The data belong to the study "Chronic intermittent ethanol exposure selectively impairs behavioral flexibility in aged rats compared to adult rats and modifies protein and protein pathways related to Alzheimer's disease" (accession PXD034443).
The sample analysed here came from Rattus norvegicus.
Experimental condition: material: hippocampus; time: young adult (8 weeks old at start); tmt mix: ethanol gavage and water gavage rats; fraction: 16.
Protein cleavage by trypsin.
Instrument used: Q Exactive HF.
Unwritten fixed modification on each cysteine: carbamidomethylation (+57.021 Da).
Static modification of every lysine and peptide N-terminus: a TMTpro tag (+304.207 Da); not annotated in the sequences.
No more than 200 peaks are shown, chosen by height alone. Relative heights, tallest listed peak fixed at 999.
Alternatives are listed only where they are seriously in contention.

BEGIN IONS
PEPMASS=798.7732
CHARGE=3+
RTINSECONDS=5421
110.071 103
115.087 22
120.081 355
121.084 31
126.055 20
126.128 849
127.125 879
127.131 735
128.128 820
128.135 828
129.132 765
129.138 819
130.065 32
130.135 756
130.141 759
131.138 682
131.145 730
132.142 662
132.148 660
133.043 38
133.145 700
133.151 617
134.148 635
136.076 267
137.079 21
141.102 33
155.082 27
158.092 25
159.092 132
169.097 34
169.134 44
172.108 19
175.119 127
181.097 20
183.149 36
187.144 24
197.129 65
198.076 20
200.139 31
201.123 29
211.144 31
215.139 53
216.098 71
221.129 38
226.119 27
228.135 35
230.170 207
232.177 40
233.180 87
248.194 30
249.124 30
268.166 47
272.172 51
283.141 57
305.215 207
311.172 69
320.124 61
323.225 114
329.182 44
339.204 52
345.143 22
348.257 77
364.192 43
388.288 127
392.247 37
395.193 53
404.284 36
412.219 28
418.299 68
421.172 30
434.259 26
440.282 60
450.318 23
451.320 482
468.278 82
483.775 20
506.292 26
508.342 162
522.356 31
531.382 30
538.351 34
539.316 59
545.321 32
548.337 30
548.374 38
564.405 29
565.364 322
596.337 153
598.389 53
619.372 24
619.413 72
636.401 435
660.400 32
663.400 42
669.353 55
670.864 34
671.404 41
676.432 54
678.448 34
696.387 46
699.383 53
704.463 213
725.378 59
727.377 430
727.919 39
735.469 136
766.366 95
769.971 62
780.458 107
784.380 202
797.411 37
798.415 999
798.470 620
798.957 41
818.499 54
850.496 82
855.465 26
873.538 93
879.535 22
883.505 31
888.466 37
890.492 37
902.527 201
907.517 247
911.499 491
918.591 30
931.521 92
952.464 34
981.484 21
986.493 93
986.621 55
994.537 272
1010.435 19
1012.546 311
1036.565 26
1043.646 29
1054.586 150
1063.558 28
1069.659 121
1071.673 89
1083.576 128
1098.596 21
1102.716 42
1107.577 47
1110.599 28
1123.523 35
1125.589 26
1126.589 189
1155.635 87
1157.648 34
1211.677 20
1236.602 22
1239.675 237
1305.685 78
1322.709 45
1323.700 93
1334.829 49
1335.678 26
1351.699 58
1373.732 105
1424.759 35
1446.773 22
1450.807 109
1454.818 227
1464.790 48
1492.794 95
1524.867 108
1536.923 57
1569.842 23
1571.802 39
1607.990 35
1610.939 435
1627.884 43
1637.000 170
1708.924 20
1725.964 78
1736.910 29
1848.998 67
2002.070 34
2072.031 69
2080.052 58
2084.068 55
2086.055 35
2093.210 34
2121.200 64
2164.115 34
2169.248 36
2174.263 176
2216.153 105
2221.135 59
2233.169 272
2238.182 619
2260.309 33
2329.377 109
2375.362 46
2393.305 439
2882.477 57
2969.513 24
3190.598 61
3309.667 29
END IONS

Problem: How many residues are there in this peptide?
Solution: 17 residues in total.

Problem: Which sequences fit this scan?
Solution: YAGMALTNLTFGDVANK (0.99)

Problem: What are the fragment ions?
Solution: y1 (451.32) | y2 (565.36) | y3 (636.40) | y4 (735.47) | y5 (850.50) | y6 (907.52) | y7 (1054.59) | y8 (1155.64) | b1 (468.28) | b2 (539.32) | b3 (596.34) | b4 (727.38) | b6 (911.50) | b7 (1012.55) | b8 (1126.59) | b9 (1239.68) | y2-NH3 (548.34) | y3-NH3 (619.37) | y6-NH3 (890.49) | b7-H2O (994.54) | b10-H2O (1322.71) | b10-NH3 (1323.70) | a1 (440.28) | a4 (699.38) | a6 (883.51) | a8 (1098.60) | a9 (1211.68) | internal LTN-H2O (311.17) | internal FGD (320.12) | internal LTN (329.18) | internal TFGD (421.17) | immonium F (120.08) | immonium Y (136.08) | tag ion (305.22) | reporter (126.13) | reporter (127.13) | reporter (127.13) | reporter (128.13) | reporter (128.14) | reporter (129.13) | reporter (129.14) | reporter (130.14) | reporter (130.14) | reporter (131.14) | reporter (131.15) | reporter (132.14) | reporter (132.15) | reporter (133.15) | reporter (133.15) | reporter (134.15) | immonium F 13C (121.08) | immonium Y 13C (137.08)

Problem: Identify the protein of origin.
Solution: Adenomatous polyposis coli protein (Apc, P70478), residues 498 to 514.

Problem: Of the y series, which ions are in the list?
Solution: y1, y2, y3, y4, y5, y6, y7 and y8.